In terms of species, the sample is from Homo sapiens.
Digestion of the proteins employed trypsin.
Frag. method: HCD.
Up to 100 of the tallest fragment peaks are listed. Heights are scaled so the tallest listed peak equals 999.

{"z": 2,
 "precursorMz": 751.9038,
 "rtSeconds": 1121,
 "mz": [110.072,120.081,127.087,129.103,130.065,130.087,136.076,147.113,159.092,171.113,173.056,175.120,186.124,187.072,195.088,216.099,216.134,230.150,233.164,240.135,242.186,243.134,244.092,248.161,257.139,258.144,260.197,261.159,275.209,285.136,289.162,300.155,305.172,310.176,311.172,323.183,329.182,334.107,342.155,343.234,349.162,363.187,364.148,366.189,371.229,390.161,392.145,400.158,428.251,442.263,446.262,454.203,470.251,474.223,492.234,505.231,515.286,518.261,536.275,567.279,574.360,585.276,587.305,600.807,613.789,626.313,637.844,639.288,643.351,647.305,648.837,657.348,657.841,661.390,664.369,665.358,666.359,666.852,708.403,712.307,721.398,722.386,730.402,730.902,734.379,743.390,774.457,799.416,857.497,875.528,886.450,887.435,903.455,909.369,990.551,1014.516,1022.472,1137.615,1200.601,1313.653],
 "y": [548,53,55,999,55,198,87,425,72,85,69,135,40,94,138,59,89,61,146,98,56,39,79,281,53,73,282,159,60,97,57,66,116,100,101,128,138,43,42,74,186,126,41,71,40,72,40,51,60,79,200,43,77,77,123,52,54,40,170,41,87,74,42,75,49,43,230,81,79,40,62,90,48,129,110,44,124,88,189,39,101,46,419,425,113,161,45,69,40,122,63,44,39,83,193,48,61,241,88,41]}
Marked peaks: 147.113 -> y1 +K; 260.197 -> y2 +L; 446.262 -> y4 +GE; 574.360 -> y5 +K; 661.390 -> y6 +S; 875.528 -> y8 +TL; 990.551 -> y9 +D; 1137.615 -> y10 +F; 637.844 -> y11 2+ +H; 666.359 -> y12 2+ +G; 366.189 -> b3 +[+43.0058]-KGH; 129.103 -> y1-H2O; 130.087 -> y1-NH3; 242.186 -> y2-H2O; 371.229 -> y3-H2O; 428.251 -> y4-H2O; 657.348 -> y12-H2O 2+; 657.841 -> y12-NH3 2+; 349.162 -> b3-NH3; 712.307 -> b6-NH3; 613.789 -> b11-NH3 2+; 743.390 -> prec-NH3 2+; 300.155 -> internal GEL; 342.155 -> internal GHF; 110.072 -> H immonium; 120.081 -> F immonium
Proposed peptide: [+43.0058]-KGHFDTLSKGELK
Conf.: 0.98
Alternative assignments: none
Calculated monoisotopic mass: 1501.7889 Da | Mass error: +2.8 ppm | Share of listed intensity explained: 42% | Protein: Protein S100-A12 (S100A12, P80511) | Species: Homo sapiens | Stretches of unproven order: T6-L7, G10-E11